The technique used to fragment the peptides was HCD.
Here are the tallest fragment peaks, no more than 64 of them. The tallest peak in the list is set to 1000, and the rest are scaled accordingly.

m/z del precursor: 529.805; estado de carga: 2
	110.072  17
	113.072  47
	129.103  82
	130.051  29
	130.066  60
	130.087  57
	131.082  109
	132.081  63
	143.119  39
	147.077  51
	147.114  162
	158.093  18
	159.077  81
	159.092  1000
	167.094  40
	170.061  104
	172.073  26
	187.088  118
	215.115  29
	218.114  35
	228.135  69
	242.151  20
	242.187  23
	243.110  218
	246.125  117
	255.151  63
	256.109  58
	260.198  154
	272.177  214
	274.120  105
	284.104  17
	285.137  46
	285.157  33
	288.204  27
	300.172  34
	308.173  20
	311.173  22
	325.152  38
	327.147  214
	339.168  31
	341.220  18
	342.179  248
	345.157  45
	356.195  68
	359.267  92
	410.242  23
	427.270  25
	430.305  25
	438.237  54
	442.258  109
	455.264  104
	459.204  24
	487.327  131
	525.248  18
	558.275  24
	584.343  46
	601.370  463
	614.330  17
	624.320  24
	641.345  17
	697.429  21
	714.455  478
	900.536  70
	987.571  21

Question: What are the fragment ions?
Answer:
- y1 +K, 147.114
- y2 +I, 260.198
- y3 +V, 359.267
- y4 +A, 430.305
- y5 +G, 487.327
- y6 +N, 601.370
- y7 +I, 714.455
- y8 +W, 900.536
- y9 +S, 987.571
- b2 +AS, 159.077
- b3 +W, 345.157
- y1-H2O, 129.103
- y1-NH3, 130.087
- y2-H2O, 242.187
- y6-NH3, 584.343
- y7-NH3, 697.429
- y8-NH3 2+, 442.258
- b3-H2O, 327.147
- a2, 131.082
- int NG, 172.073
- int IN, 228.135
- int NGA, 243.110
- int SW-CO, 246.125
- int SW-H2O, 256.109
- int WI-CO, 272.177
- int SW, 274.120
- int ING, 285.157
- int WI, 300.172
- int GAVI, 341.220
- int NGAV, 342.179
- int INGA, 356.195
- W immonium, 159.092

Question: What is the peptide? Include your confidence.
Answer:
#1 ASWINGAVIK (99%)